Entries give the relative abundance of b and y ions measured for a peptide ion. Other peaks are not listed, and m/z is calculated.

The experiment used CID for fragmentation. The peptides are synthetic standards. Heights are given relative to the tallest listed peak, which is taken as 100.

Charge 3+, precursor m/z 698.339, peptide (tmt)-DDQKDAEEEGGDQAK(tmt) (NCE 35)
345.197 : 28 (b1)
345.703 : 4 (y4^2+)
358.692 : 4 (b4^2+)
376.276 : 38 (y1)
416.206 : 9 (b5^2+)
447.313 : 45 (y2)
451.724 : 9 (b6^2+)
460.224 : 47 (b2)
467.246 : 2 (y7^2+)
516.246 : 9 (b7^2+)
531.767 : 4 (y8^2+)
575.371 : 58 (y3)
580.767 : 11 (b8^2+)
588.283 : 34 (b3)
596.288 : 6 (y9^2+)
631.807 : 14 (y10^2+)
645.288 : 35 (b9^2+)
673.799 : 14 (b10^2+)
690.398 : 20 (y4)
702.310 : 2 (b11^2+)
716.378 : 10 (b4)
747.420 : 28 (y5)
753.368 : 3 (y12^2+)
759.823 : 100 (b12^2+)
804.441 : 77 (y6)
817.397 : 24 (y13^2+)
823.853 : 26 (b13^2+)
831.405 : 20 (b5)
859.371 : 18 (b14^2+)
874.910 : 38 (y14^2+)
902.442 : 9 (b6)
933.484 : 29 (y7)
1031.484 : 11 (b7)
1062.526 : 15 (y8)
1160.527 : 7 (b8)
1191.569 : 3 (y9)
1262.606 : 1 (y10)
1289.569 : 2 (b9)
1377.633 : 2 (y11)

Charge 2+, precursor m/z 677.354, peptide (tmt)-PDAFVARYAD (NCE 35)
442.250 : 54 (b2)
493.785 : 28 (b7^2+)
513.287 : 6 (b3)
514.246 : 1 (y9^2+)
524.246 : 2 (y4)
575.316 : 92 (b8^2+)
595.283 : 4 (y5)
610.835 : 100 (b9^2+)
660.355 : 18 (b4)
694.352 : 3 (y6)
759.424 : 14 (b5)
830.461 : 7 (b6)
841.420 : 6 (y7)
912.457 : 51 (y8)
1027.484 : 2 (y9)

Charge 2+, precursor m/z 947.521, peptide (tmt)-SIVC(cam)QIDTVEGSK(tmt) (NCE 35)
317.202 : 14 (b1)
376.276 : 13 (y1)
430.286 : 28 (b2)
463.308 : 8 (y2)
520.329 : 52 (y3)
529.355 : 33 (b3)
649.372 : 42 (y4)
689.385 : 17 (b4)
748.440 : 18 (y5)
789.424 : 7 (y12^2+)
817.444 : 38 (b5)
849.488 : 100 (y6)
930.528 : 34 (b6)
964.515 : 42 (y7)
1045.555 : 89 (b7)
1077.599 : 28 (y8)
1146.603 : 16 (b8)
1205.657 : 15 (y9)
1245.671 : 16 (b9)
1365.688 : 43 (y10)
1374.714 : 34 (b10)
1431.735 : 5 (b11)
1464.757 : 28 (y11)
1518.767 : 7 (b12)
1577.841 : 9 (y12)